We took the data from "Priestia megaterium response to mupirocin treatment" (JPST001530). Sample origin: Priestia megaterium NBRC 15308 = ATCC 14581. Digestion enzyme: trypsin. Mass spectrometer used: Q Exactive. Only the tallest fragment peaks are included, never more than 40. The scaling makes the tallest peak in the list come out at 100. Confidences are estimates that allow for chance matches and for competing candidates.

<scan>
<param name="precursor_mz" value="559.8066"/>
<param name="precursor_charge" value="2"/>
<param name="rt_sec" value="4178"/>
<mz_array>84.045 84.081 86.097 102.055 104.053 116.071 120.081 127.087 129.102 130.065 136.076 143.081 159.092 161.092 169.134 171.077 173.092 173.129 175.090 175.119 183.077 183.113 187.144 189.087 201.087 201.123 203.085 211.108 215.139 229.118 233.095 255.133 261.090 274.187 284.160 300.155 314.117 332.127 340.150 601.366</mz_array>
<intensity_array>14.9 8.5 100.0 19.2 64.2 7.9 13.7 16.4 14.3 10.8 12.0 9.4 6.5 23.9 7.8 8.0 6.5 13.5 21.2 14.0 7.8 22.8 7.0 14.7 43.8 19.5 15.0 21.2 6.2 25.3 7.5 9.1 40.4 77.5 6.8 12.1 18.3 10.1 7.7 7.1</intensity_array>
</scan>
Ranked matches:
1. TSLTDVIDVR	0.90
Formula: C47H83N13O18; Calculated mass: 1117.5979 Da; Backbone bonds with an ion: 4 of 9; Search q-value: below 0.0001; From protein: tRNA (Adenine22-N1)-methyltransferase (BG04_1530, A0A0B6AWK1); Organism: Priestia megaterium; Precursor neutral mass: 1117.599 Da; Stretches of unproven order: T1-S2, L3-D5, V6-D8
Labelled peaks: 86.097: Imm-L/I, 161.092: a2, 171.077: b2-H2O, 175.119: y1, 189.087: b2, 274.187: y2, 284.160: b3-H2O, 601.366: y5